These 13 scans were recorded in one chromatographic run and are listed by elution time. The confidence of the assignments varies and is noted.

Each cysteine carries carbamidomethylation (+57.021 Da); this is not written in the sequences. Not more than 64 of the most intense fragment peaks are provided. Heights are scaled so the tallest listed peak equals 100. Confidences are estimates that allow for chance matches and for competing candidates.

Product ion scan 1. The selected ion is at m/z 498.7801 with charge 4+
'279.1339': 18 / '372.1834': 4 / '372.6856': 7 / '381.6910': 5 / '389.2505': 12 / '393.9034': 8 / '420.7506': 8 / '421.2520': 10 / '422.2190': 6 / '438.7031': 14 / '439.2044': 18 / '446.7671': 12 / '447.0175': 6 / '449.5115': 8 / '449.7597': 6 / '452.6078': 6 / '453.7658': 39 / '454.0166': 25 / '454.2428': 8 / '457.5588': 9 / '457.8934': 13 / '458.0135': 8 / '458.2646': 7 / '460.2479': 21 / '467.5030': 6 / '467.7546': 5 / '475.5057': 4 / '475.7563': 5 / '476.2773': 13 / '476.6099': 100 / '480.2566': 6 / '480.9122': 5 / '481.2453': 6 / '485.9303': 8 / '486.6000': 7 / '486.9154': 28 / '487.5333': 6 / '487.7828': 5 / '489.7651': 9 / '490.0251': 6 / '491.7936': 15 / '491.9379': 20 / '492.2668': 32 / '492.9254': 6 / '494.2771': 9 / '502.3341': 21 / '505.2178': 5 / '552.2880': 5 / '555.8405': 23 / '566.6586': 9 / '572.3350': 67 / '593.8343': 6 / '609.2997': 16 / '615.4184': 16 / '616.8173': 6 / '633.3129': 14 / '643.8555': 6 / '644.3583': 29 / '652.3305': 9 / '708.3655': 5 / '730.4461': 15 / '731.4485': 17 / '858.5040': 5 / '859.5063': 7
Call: RRVVATEVAKSSVEAARY
Reliability: high
Not ruled out: none
Ions assigned: 555.8405: b(10)^2; 609.2997: y(5); 491.7936: b(9)^2; 494.2771: precursor-18^4; 480.2566: y(4); 708.3655: y(6)

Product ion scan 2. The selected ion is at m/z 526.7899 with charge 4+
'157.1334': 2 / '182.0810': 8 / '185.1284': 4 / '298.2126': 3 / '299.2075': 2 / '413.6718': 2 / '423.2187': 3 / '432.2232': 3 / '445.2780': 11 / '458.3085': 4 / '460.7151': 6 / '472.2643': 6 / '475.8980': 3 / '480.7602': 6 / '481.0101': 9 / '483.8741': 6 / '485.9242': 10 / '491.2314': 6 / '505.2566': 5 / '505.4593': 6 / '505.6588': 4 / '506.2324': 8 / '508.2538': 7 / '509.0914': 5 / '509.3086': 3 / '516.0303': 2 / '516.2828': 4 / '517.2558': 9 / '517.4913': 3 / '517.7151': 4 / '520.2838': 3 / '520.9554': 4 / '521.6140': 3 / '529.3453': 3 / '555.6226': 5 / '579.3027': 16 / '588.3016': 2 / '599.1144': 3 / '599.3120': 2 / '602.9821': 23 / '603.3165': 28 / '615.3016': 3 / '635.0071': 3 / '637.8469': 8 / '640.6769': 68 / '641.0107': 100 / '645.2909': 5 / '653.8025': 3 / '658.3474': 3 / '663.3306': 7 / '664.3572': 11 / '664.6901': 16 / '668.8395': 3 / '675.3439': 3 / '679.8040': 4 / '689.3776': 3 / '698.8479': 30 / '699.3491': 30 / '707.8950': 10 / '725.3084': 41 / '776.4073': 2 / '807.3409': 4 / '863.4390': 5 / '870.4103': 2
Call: LALAAATRGAADRPTNREHL
Reliability: high
Not ruled out: none
Ions assigned: 641.0107: y(18)^3 isotope; 640.6769: y(18)^3; 603.3165: y(17)^3 isotope; 602.9821: y(17)^3; 664.6901: y(19)^3 isotope; 579.3027: y(16)^3; 664.3572: y(19)^3; 481.0101: y(18)^4 isotope; 480.7602: y(18)^4; 555.6226: y(15)^3; 185.1284: b(2); 658.3474: b(19)^3; 668.8395: y(12)^2; 298.2126: b(3); 157.1334: a(2)

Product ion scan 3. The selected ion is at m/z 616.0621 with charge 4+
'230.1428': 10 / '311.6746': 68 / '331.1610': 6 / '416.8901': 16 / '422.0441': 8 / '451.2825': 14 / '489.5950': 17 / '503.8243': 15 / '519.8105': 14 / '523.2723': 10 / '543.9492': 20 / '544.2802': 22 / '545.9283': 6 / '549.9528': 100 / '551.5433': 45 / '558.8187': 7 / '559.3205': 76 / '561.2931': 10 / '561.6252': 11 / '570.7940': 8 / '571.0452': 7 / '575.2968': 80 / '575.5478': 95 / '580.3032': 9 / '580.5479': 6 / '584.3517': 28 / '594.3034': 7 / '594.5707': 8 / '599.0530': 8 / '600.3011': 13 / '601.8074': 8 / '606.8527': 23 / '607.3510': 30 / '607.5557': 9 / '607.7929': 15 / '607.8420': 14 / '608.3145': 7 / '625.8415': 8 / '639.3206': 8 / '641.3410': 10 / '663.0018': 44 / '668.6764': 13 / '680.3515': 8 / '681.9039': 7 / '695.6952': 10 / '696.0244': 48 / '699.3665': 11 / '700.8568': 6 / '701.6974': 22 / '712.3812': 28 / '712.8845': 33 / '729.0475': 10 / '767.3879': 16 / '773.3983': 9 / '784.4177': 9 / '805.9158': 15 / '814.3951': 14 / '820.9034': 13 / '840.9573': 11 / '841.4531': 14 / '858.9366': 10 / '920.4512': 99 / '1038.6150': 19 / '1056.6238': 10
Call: GSDVVAAVDRQDRAQAAEQRRY
Reliability: high
Not ruled out: none
Ions assigned: 549.9528: y(13)^3; 920.4512: b(18)^2; 311.6746: y(4)^2; 701.6974: y(18)^3; 416.8901: y(10)^3; 814.3951: b(9); 600.3011: b(7); 668.6764: y(17)^3; 699.3665: b(8); 601.8074: y(21)^4

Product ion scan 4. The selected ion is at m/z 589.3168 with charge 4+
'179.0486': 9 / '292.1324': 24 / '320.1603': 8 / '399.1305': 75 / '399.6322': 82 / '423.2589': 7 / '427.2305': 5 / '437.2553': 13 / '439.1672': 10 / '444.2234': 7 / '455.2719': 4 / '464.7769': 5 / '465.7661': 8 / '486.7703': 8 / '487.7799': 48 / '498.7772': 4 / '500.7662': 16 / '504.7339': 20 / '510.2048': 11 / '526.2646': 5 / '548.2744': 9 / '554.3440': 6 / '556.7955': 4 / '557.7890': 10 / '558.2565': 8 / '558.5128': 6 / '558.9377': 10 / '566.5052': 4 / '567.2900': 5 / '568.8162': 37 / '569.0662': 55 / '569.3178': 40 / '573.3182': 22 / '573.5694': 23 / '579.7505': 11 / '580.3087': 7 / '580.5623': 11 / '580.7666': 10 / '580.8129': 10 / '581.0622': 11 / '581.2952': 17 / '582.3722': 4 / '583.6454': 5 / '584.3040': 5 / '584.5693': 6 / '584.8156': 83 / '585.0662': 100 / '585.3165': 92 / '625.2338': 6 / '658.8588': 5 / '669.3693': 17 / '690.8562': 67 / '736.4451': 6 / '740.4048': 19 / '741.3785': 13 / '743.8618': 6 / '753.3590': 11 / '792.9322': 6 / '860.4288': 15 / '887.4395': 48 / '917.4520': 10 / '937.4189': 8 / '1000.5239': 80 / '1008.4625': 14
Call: NVRVLPGHTPGQVVEHM[+15.9949]QRAL
Reliability: low
Not ruled out: none
Ions assigned: 585.0662: precursor-17^4; 585.3165: precursor-17^4 isotope; 584.8156: precursor-18^4; 690.8562: y(12)^2; 487.7799: b(9)^2; 573.5694: precursor-64^4 isotope; 573.3182: precursor-64^4; 669.3693: b(13)-18^2; 437.2553: b(8)^2; 741.3785: y(13)^2; 736.4451: b(7); 658.8588: y(12)-64^2; 582.3722: b(5)

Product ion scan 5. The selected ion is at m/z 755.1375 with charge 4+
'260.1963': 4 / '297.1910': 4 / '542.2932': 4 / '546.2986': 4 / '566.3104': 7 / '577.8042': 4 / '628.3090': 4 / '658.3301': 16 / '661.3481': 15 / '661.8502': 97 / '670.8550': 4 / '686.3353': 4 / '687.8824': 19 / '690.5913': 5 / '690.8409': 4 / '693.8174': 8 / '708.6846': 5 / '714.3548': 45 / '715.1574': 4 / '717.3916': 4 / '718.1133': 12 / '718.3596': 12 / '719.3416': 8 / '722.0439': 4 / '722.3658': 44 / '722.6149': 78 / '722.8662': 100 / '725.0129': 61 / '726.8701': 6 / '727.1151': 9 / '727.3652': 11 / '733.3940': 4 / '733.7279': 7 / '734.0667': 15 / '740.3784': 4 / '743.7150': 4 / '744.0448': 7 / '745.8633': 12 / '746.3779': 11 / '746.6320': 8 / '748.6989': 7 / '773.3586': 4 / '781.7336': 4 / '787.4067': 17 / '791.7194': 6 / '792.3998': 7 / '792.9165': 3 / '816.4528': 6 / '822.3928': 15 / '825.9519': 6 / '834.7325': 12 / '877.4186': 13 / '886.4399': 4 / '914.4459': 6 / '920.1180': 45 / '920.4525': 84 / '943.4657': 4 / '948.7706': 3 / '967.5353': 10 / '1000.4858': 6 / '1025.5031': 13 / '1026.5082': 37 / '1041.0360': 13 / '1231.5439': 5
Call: RFAPGEDREAQEKETRLTEEEQKKL
Reliability: high
Not ruled out: none
Ions assigned: 920.4525: b(23)^3 isotope; 920.1180: b(23)^3; 687.8824: y(11)^2; 787.4067: y(19)^3; 658.3301: b(6); 822.3928: b(14)^2; 877.4186: b(22)^3; 834.7325: b(21)^3; 693.8174: b(12)^2; 748.6989: b(19)^3; 816.4528: y(13)^2; 791.7194: b(20)^3; 260.1963: y(2); 773.3586: b(7)

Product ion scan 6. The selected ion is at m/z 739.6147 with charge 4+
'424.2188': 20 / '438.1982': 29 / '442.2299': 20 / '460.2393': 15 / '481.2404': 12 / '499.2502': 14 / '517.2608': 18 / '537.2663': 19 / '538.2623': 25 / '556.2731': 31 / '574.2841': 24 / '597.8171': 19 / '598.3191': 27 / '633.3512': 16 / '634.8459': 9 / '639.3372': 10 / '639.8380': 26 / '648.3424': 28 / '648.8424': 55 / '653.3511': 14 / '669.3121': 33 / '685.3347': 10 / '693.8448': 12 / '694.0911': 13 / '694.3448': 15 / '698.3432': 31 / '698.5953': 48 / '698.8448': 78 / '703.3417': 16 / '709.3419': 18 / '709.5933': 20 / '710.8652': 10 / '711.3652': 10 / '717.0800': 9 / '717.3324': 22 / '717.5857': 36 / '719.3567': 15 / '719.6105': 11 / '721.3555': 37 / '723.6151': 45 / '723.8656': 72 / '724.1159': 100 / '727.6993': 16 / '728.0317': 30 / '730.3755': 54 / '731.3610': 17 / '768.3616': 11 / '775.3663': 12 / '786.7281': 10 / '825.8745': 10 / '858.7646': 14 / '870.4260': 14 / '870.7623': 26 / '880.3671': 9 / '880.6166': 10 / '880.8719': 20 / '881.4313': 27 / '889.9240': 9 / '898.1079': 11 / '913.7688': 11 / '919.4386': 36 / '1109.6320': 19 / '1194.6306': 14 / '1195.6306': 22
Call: AKM[+15.9949]AVEETRM[+15.9949]GVAEDKVVKNHFASEF
Reliability: high
Not ruled out: none
Ions assigned: 724.1159: precursor-64^4 2nd isotope; 723.8656: precursor-64^4 isotope; 723.6151: precursor-64^4; 919.4386: y(24)^3; 728.0317: y(19)^3 isotope; 870.7623: y(23)^3 isotope; 517.2608: y(13)^3; 727.6993: y(19)^3; 653.3511: y(11)^2; 870.4260: y(23)^3; 858.7646: b(23)^3; 775.3663: b(7); 768.3616: b(14)^2; 711.3652: b(7)-64; 825.8745: b(15)^2; 710.8652: y(12)^2; 889.9240: b(16)^2

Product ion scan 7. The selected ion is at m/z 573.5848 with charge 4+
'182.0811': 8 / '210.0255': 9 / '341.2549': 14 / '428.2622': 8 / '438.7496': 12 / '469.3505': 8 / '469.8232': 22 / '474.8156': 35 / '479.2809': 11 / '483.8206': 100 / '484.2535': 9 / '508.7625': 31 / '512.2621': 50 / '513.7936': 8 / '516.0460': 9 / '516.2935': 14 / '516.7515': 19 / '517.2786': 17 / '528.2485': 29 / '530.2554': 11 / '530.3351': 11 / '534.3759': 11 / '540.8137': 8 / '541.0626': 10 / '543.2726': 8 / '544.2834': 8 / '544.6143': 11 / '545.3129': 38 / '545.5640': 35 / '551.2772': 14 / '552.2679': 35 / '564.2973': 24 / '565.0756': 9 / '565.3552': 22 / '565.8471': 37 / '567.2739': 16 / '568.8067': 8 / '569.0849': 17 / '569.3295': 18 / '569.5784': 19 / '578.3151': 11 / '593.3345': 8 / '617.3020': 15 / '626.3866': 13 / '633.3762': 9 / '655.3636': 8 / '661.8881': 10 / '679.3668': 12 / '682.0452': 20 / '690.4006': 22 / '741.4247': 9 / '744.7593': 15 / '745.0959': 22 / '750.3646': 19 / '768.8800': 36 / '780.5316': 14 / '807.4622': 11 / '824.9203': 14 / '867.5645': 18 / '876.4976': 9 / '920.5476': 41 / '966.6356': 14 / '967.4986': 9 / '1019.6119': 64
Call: RRSIIANTGGPGVRLGGGARNVL
Reliability: low
Not ruled out: none
Ions assigned: 690.4006: y(15)^2; 569.5784: precursor-17^4 isotope; 569.3295: precursor-17^4; 569.0849: precursor-18^4; 479.2809: b(14)^3; 661.8881: y(14)^2; 633.3762: y(13)^2; 513.7936: b(10)^2

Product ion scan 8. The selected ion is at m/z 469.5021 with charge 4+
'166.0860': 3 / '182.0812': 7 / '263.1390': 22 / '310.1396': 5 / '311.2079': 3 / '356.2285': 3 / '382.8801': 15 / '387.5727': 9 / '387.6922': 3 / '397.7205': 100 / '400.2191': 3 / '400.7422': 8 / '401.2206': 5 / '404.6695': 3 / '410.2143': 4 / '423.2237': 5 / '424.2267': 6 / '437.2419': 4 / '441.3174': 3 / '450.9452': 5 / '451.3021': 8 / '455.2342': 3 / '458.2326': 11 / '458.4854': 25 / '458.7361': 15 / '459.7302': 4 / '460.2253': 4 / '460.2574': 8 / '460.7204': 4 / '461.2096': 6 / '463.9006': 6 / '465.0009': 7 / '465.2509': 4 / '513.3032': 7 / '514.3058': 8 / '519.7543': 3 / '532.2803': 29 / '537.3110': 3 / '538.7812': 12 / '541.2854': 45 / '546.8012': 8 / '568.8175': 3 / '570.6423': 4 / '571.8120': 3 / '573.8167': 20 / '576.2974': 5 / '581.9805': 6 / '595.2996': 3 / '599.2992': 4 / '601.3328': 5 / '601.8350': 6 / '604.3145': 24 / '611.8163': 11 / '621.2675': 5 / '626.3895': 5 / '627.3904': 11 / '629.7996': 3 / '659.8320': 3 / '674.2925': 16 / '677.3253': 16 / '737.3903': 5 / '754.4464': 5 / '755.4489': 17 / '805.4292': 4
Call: EARAPKAIEDAKRCLF
Reliability: very high
Not ruled out: none
Ions assigned: 397.7205: y(6)^2; 541.2854: b(10)^2; 532.2803: b(10)-18^2; 263.1390: b(5)^2; 611.8163: y(10)^2; 465.0009: precursor-18^4; 576.2974: y(9)^2; 410.2143: b(4)-18; 465.2509: precursor-17^4; 570.6423: b(15)^3; 437.2419: y(15)^4; 519.7543: y(8)^2; 166.0860: y(1); 455.2342: y(7)^2; 595.2996: y(4)

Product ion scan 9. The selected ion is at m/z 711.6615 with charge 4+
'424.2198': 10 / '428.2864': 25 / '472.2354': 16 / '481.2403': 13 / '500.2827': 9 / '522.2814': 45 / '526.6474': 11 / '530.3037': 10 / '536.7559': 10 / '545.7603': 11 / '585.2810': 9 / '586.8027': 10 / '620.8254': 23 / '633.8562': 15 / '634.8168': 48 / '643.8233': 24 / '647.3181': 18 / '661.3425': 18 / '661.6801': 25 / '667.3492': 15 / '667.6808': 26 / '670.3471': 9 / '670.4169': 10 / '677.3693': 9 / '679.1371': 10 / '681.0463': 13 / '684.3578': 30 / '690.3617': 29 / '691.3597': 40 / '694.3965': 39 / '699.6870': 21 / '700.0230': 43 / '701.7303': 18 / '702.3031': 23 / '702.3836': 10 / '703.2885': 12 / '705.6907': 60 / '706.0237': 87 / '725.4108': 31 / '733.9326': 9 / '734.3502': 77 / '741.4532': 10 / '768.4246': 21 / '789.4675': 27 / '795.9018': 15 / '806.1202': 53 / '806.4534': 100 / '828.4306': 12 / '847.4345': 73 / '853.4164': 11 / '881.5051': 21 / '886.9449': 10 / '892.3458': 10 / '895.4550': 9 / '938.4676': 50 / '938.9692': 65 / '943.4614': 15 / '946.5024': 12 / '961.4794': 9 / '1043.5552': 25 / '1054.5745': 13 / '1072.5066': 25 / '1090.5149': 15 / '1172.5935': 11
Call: TLAVPRRRSGLAEAVPVGGSQAELPKAL
Reliability: low
Not ruled out: none
Ions assigned: 806.4534: b(24)^3 isotope; 806.1202: b(24)^3; 725.4108: b(22)^3; 789.4675: b(15)^2; 428.2864: y(4); 768.4246: b(23)^3; 701.7303: b(21)^3; 633.8562: y(13)^2; 526.6474: b(15)^3; 741.4532: y(7); 670.4169: y(6)

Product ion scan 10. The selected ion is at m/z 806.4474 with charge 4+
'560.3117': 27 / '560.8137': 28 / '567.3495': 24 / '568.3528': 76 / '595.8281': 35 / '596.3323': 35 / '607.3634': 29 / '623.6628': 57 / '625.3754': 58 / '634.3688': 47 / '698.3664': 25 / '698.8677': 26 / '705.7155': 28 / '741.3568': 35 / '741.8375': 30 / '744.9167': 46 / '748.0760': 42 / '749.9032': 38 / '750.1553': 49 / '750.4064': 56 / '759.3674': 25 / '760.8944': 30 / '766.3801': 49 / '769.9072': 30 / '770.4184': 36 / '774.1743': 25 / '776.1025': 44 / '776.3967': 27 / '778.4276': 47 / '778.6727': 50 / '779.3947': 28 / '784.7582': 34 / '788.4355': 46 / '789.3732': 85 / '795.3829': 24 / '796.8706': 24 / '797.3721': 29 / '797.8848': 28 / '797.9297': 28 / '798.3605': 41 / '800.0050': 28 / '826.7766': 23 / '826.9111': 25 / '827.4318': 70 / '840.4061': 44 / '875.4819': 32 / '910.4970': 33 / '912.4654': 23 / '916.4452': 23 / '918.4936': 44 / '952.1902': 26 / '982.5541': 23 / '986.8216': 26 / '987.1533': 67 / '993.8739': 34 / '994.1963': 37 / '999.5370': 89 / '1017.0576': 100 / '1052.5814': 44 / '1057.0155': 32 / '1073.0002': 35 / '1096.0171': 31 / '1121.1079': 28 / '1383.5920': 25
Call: IIDKEGVVQHATINNLAFGRSVDETKRVL
Reliability: high
Not ruled out: none
Ions assigned: 1017.0576: y(18)^2; 999.5370: y(27)^3; 750.4064: y(27)^4 2nd isotope; 750.1553: y(27)^4 isotope; 788.4355: b(22)^3; 1052.5814: y(19)^2; 918.4936: y(25)^3; 749.9032: y(27)^4; 596.3323: b(11)^2 isotope; 595.8281: b(11)^2; 875.4819: y(24)^3; 1121.1079: y(20)^2; 560.8137: b(10)^2 isotope; 560.3117: b(10)^2; 982.5541: b(9); 826.7766: b(23)^3

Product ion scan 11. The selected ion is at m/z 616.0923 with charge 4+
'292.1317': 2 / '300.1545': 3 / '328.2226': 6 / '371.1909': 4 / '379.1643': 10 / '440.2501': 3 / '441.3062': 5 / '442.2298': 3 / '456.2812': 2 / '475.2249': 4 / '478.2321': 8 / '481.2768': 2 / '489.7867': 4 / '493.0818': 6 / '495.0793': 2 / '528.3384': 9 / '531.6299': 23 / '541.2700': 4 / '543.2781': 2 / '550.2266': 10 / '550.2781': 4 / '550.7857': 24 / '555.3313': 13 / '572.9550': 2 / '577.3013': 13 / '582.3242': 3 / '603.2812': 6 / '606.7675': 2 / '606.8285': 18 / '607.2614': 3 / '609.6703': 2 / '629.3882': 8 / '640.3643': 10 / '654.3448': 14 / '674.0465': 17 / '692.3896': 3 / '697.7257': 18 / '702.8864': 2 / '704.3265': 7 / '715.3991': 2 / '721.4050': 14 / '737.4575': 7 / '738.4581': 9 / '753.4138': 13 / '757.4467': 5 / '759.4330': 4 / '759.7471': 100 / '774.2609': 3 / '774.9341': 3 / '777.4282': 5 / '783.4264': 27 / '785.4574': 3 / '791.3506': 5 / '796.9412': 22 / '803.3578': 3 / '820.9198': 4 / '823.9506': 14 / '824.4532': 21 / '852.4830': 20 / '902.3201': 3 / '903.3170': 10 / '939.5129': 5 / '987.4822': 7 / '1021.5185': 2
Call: IADAATGTLVEIMPKSGGKLRSVF
Reliability: high
Not ruled out: none
Ions assigned: 759.7471: y(22)^3; 783.4264: y(23)^3; 697.7257: y(20)^3; 674.0465: y(19)^3; 721.4050: y(21)^3; 640.3643: y(18)^3; 371.1909: b(4); 442.2298: b(5); 300.1545: b(3); 774.9341: y(14)^2; 543.2781: b(6)

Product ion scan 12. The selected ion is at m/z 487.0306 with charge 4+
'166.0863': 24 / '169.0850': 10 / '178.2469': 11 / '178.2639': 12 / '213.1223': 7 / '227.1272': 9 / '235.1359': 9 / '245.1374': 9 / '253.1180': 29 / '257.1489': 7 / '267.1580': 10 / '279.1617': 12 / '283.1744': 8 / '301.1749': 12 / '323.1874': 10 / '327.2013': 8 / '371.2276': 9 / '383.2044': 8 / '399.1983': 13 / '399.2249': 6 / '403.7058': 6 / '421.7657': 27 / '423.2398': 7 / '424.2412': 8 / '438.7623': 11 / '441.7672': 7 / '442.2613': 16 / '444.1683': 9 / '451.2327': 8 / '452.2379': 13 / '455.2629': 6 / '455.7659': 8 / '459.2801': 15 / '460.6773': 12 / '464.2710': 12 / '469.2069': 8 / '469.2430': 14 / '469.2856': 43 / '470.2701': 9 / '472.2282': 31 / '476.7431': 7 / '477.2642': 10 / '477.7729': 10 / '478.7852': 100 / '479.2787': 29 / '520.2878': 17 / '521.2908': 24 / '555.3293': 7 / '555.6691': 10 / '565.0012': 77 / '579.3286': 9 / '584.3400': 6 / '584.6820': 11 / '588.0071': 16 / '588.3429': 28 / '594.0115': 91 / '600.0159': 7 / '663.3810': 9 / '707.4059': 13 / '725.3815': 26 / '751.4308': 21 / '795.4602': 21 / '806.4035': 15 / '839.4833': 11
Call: PLTKDELIAKLKDAGVSF
Reliability: high
Not ruled out: none
Ions assigned: 594.0115: b(17)^3; 565.0012: b(16)^3; 253.1180: y(2); 166.0863: y(1); 464.2710: y(13)^3; 455.7659: b(8)^2; 555.3293: b(10)^2; 399.2249: b(7)^2

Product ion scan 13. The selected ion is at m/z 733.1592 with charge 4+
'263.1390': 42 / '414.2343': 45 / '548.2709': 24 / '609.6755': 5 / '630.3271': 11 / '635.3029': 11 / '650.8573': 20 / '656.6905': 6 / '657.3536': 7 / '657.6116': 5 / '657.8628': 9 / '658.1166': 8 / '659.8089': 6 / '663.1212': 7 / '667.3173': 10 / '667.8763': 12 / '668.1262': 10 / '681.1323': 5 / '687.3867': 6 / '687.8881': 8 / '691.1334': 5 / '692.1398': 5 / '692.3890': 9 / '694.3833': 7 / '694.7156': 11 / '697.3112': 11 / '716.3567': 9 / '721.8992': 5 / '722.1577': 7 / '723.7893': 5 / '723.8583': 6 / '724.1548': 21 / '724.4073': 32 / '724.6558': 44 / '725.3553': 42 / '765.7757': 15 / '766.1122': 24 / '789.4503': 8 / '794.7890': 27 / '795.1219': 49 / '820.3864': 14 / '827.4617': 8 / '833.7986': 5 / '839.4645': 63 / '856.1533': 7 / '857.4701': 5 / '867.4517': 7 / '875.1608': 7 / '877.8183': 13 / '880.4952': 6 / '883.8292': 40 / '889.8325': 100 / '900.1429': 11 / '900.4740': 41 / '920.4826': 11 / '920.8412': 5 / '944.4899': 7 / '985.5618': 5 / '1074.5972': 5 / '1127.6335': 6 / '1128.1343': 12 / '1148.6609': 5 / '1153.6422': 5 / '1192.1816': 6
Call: VAKDPSGKPINVLEQHIKNLLSPSTPF
Reliability: high
Not ruled out: none
Ions assigned: 889.8325: b(25)^3; 839.4645: y(23)^3; 795.1219: b(22)^3 isotope; 414.2343: b(4); 263.1390: y(2); 794.7890: b(22)^3; 548.2709: y(5); 766.1122: b(21)^3 isotope; 765.7757: b(21)^3; 635.3029: y(6); 856.1533: b(24)^3; 880.4952: b(9); 857.4701: b(16)^2; 609.6755: b(17)^3

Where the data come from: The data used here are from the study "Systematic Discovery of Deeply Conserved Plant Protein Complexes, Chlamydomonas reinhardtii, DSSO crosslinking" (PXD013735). In terms of species, the sample is from Chlamydomonas reinhardtii. Co-fractionation and crosslinking mass spectrometry to discover conserved protein complexes in Chlamydomonas reinhardtii. A native cell extract was separated by size exclusion chromatography. Each fraction was crosslinked with DSSO and digested with trypsin or chymotrypsin, and each digest was run twice. Sample conditions: run type: fraction series; strain: UTEX 90; material: whole-cell native extract; treatment: DSSO crosslinking (0.5 mM, 1 hour); extract: size exclusion chromatography fraction of native extract; fraction: SEC fraction 14. The proteins were cleaved with chymotrypsin. The peptide ions were fragmented by CID; the mass spectrometer was Orbitrap Fusion Lumos.